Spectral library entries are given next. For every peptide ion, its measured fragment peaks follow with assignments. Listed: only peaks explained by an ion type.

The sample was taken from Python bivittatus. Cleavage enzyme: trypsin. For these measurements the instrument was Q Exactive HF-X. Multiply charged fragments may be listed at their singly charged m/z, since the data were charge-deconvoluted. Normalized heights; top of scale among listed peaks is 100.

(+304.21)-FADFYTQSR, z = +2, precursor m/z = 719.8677
112.087(4) "imm. R-NH3"; 120.081(11) "imm. F"; 136.076(16) "imm. Y"; 158.092(8) "y1-NH3"; 175.119(24) "y1";
245.124(5) "y2-NH3"; 262.151(5) "y2"; 305.214(13) "whole tag"; 334.140(2) "ADF internal"; 373.183(4) "y3-NH3";
390.210(4) "y3"; 424.288(7) "a1"; 452.283(11) "b1"; 474.230(3) "y4-NH3"; 491.257(5) "y4";
523.320(4) "b2"; 638.347(27) "b3"; 654.321(5) "y5"; 757.421(2) "a4"; 783.379(3) "y6-H2O";
784.363(2) "y6-NH3"; 785.416(19) "b4"; 801.389(85) "y6"; 899.390(3) "y7-NH3"; 916.416(6) "y7";
920.483(3) "a5"; 948.480(9) "b5"; 987.454(12) "y8"; 1031.517(3) "b6-H2O"; 1049.526(3) "b6";
1438.729(100) "precursor"
ID confidence: 0.99

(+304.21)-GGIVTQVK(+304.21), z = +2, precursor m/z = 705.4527
230.114(2) "TQ internal"; 305.214(22) "whole tag"; 362.236(11) "b1"; 419.258(17) "b2"; 451.320(52) "y1";
504.346(18) "a3"; 532.342(40) "b3"; 550.389(23) "y2"; 603.416(5) "a4"; 631.410(38) "b4";
661.420(6) "y3-NH3"; 678.447(13) "y3"; 714.448(5) "b5-H2O"; 732.458(19) "b5"; 779.495(28) "y4";
832.521(6) "a6"; 842.506(10) "b6-H2O"; 860.516(28) "b6"; 878.563(13) "y5"; 931.591(4) "a7";
959.586(21) "b7"; 1048.671(3) "y7"; 1409.898(100) "precursor"
ID confidence: 0.99

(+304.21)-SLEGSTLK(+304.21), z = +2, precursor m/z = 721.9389
305.214(10) "whole tag"; 364.251(2) "a1"; 392.246(11) "b1"; 451.320(20) "y1"; 477.335(2) "a2";
487.320(1) "b2-H2O"; 505.330(6) "b2"; 564.404(6) "y2"; 606.381(1) "a3"; 634.373(13) "b3";
665.452(5) "y3"; 691.395(4) "b4"; 750.432(2) "a5"; 752.483(3) "y4"; 760.416(1) "b5-H2O";
778.426(6) "b5"; 809.505(11) "y5"; 851.480(2) "a6"; 861.463(4) "b6-H2O"; 879.474(7) "b6";
920.534(2) "y6-H2O"; 938.549(5) "y6"; 964.564(2) "a7"; 974.549(3) "b7-H2O"; 992.558(8) "b7";
1051.633(5) "y7"; 1442.870(100) "precursor"
ID confidence: 0.99

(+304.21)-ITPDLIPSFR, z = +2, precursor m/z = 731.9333
120.081(2) "imm. F"; 158.092(1) "y1-NH3"; 175.119(8) "y1"; 305.161(2) "y2-NH3"; 305.214(5) "whole tag";
314.150(1) "PSF-H2O internal"; 322.187(1) "y2"; 326.171(2) "PDL internal"; 332.160(1) "PSF internal"; 390.304(7) "a1";
418.298(14) "b1"; 427.219(2) "TPDL internal"; 489.246(10) "y4-NH3"; 506.272(11) "y4"; 519.346(8) "b2";
619.356(2) "y5"; 830.441(1) "y7-NH3"; 844.510(9) "b5"; 847.468(2) "y7"; 929.600(1) "a6";
944.520(11) "y8"; 957.594(6) "b6"; 1045.567(10) "y9"; 1462.862(100) "precursor"
ID confidence: 0.99